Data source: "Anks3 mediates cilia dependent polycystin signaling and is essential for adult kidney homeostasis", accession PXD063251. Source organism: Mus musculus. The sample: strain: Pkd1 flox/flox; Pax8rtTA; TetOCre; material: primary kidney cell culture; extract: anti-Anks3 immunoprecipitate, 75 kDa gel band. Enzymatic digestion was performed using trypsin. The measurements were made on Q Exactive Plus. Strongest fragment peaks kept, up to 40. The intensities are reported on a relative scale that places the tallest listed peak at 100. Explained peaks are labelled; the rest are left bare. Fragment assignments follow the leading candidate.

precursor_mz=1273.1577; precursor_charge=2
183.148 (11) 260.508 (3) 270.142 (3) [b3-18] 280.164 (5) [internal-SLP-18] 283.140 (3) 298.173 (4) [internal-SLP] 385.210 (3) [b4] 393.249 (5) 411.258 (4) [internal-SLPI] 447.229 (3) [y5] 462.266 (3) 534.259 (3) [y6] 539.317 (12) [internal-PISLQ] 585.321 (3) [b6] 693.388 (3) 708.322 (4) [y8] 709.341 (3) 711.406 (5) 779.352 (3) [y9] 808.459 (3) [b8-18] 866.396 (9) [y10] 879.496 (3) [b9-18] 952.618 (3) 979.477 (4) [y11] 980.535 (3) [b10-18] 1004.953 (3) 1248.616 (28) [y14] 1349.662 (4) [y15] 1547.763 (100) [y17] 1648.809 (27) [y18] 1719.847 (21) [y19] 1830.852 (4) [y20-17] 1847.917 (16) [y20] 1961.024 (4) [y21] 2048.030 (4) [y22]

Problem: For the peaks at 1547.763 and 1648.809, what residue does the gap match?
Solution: gap=101.046; residue=threonine (T); residue mass=101.048

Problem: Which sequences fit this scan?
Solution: SSLPISLQATPTTPATLSASSSAGGSR [confident, 99%]

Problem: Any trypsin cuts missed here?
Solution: Zero missed sites.

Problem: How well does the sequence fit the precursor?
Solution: Theoretical m/z = 1273.1588, thus error = -0.9 ppm.

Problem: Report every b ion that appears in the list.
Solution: b4 and b6.